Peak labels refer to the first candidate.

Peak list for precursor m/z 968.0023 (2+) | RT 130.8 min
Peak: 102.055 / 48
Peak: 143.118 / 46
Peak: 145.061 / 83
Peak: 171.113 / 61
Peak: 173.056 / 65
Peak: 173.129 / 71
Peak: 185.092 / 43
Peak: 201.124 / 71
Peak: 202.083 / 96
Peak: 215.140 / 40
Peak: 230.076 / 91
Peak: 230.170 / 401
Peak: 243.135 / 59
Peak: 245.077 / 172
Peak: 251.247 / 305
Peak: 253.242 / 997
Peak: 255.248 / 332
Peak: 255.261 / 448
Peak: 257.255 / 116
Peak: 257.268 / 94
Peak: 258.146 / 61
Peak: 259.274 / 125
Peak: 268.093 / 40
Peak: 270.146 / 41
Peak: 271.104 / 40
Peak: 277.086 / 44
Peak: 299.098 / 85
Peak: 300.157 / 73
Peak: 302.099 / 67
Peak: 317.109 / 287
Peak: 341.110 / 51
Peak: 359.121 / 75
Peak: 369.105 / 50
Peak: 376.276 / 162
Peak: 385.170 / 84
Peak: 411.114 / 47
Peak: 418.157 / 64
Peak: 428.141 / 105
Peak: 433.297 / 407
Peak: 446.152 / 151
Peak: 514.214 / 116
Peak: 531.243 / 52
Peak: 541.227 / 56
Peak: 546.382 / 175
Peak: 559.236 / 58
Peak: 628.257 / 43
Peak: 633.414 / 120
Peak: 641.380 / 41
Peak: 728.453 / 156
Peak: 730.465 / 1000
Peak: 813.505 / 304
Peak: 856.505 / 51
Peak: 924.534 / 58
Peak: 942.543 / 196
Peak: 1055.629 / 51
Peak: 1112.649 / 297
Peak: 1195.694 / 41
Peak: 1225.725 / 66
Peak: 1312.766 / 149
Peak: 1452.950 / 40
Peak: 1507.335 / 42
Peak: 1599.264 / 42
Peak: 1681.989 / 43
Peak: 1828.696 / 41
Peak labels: y1 376.276, y2 433.297, y3 546.382, y4 633.414, y5 730.465, b2 145.061, b3 202.083, b4 317.109, b5 446.152, b6 559.236, y6-CH4SO 813.505, y7-CH4SO 942.543, y8-CH4SO 1055.629, y9-CH4SO 1112.649, y11-CH4SO 1312.766, b4-H2O 299.098, b5-H2O 428.141, b6-H2O 541.227, b7-H2O 628.257, a5 418.157, a6 531.243, internal GGD 230.076, internal SLG 258.146, internal GLE 300.157, internal GDE 302.099, internal GGDE 359.121, Imm-E 102.055, intact tag 230.170
Peptide candidates:
- SGGDELSLGLEM[Oxidation]PSLGK[TMT6plex] - confident, 99%
Modified residues: oxidation on M12 and a TMT 6/10/11-plex tag on K17
Formula: C79[13C]4H140N19[15N]O30S
Calculated mass: 1933.9869 Da
Intensity explained: 53%
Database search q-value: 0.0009
Protein: VWFD domain-containing protein (MGAL_10B092382A, A0A8B6HNF8)
Protein positions: 2031-2047
Protein's organism: Mytilus galloprovincialis
Precursor neutral mass: 1933.990 Da

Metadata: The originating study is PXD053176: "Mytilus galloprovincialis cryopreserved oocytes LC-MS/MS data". The biological source of the sample is Mytilus galloprovincialis. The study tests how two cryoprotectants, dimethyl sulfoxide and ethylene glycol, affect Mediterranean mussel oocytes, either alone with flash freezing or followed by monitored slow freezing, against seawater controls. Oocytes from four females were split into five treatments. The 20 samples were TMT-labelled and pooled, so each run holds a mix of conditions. Sample details: material: oocytes; multiplexed conditions: seawater control, DMSO 1.5 M, ethylene glycol 1.5 M, each cryoprotectant with flash freezing or monitored slow freezing; fraction: 4. The digestion used trypsin. MS instrument: LTQ Orbitrap Elite.